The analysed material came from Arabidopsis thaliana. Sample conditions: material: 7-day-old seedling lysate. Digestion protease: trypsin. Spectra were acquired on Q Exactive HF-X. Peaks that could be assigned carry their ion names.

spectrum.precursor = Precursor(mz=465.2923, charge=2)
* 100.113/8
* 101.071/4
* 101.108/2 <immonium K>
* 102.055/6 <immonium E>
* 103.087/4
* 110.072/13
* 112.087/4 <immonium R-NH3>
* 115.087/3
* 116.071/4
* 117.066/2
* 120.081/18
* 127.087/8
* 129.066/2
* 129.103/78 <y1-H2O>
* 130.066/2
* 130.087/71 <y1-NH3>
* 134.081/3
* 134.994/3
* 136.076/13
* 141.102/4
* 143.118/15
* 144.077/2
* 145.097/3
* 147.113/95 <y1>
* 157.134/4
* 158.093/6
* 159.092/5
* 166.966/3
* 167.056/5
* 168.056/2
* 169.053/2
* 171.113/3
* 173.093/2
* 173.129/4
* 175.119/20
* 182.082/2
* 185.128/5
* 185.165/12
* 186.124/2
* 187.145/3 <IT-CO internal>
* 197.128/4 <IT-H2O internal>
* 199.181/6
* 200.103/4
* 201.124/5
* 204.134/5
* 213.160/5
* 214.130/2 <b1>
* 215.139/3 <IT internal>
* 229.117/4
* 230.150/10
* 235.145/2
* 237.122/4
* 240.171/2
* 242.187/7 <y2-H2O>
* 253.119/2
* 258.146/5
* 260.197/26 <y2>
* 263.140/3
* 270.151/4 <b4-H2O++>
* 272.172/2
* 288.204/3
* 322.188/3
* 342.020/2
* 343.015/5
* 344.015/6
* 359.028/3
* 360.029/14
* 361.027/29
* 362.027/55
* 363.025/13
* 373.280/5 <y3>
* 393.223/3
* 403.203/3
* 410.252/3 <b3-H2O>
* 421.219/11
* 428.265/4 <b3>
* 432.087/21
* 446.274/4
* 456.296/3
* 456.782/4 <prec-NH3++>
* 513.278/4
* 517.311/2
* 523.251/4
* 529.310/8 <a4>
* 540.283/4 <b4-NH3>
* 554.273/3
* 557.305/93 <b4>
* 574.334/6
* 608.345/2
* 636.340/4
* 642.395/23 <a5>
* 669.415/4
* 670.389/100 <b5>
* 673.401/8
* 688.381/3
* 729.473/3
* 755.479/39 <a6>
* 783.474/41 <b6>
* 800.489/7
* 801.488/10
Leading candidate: [Carbamidomethyl]-RITELLK - likely / [Carbamidomethyl]-RLTELLK - unlikely
Measured neutral mass: 928.570 Da